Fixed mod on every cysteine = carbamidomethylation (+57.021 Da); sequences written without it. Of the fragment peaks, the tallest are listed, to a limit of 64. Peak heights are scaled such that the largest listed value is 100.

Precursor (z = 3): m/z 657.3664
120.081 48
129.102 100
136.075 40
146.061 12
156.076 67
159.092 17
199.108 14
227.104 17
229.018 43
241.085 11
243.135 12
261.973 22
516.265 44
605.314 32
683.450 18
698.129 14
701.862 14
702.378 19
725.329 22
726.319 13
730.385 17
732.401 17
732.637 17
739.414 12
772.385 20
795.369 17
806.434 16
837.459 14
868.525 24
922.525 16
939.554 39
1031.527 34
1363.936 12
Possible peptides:
  KLLQSIGQAPESISEKEL [possible]
Precursor neutral mass: 1969.077 Da
What each peak is: 243.135 y2-H2O; 516.265 y9^2; 605.314 y5; 683.450 b6; 868.525 b8; 922.525 b9-NH3; 939.554 b9; 1031.527 y9

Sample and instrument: The sample was prepared from Homo sapiens. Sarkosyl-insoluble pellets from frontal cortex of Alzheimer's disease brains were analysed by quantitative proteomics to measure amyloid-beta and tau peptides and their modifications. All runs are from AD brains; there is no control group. The protease used was Lys-N. Spectra from Orbitrap Eclipse, fragmentation method HCD.